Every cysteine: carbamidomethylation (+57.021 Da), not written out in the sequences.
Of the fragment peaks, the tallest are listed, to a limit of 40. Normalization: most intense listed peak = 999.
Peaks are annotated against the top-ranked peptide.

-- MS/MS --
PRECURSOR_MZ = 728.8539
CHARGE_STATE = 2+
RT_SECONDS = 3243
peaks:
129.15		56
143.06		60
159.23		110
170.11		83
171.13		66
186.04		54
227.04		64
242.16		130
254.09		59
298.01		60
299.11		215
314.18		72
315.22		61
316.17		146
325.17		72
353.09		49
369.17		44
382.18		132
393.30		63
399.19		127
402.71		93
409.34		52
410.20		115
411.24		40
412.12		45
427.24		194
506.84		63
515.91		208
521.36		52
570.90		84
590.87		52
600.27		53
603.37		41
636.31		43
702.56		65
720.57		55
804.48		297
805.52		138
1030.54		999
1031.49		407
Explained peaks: 1030.54 (y(8)) | 1031.49 (y(8) iso1) | 804.48 (y(6)) | 299.11 (b(4)) | 515.91 (y(8)²⁺) | 427.24 (b(5)) | 805.52 (y(6) iso1) | 242.16 (b(3)) | 399.19 (a(5)) | 410.20 (b(5)-NH3) | 159.23 (W immonium) | 402.71 (y(6)²⁺) | 570.90 (y(9)-H2O²⁺) | 393.30 (y(3)) | 129.15 (b(2)) | 521.36 (y(4)) | 409.34 (b(5)-H2O) | 636.31 (b(7)-NH3) | 411.24 (b(5)-NH3 iso1)
Match: AGIGQPEPWQMSR
Posterior probability: 0.99
Calculated monoisotopic mass: 1455.6929 Da
Cleavages seen: 7 of 12
From protein: Cytochrome c oxidase subunit 2 (Mchl_3587, B7KVJ9)
Taxon: Methylorubrum extorquens
Measured neutral mass: 1455.693 Da
Peptide ends: one end was not made by the enzyme

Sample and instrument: Organism(s): Methylorubrum extorquens PA1. Digestion protease: trypsin. MS2 spectra: HCD, acquired on Orbitrap Fusion. Expect fragment mass errors of up to 0.5 m/z.